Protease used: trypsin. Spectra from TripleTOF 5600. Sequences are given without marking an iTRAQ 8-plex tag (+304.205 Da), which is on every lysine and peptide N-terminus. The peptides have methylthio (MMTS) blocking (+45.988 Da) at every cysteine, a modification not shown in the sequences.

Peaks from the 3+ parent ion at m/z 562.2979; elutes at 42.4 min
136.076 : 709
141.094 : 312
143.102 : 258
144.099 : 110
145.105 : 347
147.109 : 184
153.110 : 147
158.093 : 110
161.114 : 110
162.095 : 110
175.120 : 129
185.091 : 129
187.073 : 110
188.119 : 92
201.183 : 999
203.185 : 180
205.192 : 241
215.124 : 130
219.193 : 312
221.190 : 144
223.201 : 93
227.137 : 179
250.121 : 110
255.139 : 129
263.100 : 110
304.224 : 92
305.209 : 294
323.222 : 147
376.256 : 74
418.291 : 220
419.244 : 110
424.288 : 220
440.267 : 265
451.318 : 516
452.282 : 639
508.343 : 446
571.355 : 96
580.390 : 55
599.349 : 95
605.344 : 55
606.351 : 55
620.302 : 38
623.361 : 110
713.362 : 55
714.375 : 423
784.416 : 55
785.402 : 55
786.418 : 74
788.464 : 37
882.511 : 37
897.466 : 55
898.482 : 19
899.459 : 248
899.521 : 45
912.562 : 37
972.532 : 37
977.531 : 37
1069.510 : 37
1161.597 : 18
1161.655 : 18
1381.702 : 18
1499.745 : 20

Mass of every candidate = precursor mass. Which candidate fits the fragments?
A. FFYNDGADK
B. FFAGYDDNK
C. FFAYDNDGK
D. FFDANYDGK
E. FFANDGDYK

D

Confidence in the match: very strong, 99%
Peak labels:
imm. Y	136.076
a1	424.288
y1	451.318
b1	452.282
y2	508.343
a2	571.355
b2	599.349
y3-H2O	605.344
y3-NH3	606.351
y3	623.361
b3	714.375
b4	785.402
y4	786.418
b5	899.459
y7-NH3	1069.510